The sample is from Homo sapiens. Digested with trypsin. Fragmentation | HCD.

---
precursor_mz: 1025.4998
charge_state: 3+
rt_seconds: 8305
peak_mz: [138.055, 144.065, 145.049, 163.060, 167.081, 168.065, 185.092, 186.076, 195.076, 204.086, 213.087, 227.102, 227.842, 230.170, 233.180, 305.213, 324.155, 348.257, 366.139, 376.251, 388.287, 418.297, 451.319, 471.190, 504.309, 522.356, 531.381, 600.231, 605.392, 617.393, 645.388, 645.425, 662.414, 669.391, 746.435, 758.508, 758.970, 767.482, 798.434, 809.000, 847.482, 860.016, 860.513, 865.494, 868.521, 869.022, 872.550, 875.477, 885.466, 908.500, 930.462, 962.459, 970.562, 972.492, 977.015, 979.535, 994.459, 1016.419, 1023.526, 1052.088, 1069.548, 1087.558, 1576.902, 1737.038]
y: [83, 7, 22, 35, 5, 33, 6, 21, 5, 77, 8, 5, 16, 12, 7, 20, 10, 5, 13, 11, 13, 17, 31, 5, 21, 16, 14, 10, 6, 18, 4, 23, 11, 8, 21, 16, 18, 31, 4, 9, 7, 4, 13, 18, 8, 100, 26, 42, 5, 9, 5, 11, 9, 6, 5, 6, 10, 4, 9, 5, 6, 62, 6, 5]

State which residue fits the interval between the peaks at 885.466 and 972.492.
The distance between the peaks is 87.026, which fits the residue mass of serine (S), 87.032.

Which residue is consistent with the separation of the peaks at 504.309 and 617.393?
Gap of 113.084 observed, consistent with residue mass 113.084 for leucine or isoleucine (L/I).

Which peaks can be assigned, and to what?
m/z 451.319: y1
m/z 522.356: y2
m/z 669.391: y3
m/z 798.434: y4
m/z 885.466: y5
m/z 972.492: y6
m/z 994.459: y15++
m/z 376.251: b1
m/z 504.309: b2
m/z 617.393: b3
m/z 746.435: b4
m/z 875.477: b5
m/z 1087.558: b7
m/z 605.392: y3-CH4SO
m/z 908.500: y6-CH4SO
m/z 1023.526: y7-CH4SO
m/z 962.459: y15-CH4SO++
m/z 1069.548: b7-H2O
m/z 348.257: a1
m/z 847.482: a5
m/z 324.155: internal PPE
m/z 471.190: internal PPEM(ox)
m/z 600.231: internal PPEM(ox)E
m/z 305.213: intact tag

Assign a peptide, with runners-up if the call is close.
  (tmtpro)-AQIEEPDPPEM(ox)ETSLDSSEM(ox)AK(tmtpro), probability 90%

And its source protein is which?
Remodeling and spacing factor 1 (RSF1, Q96T23), residues 527 to 548.

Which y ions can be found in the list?
y1, y2, y3, y4, y5, y6 and y15.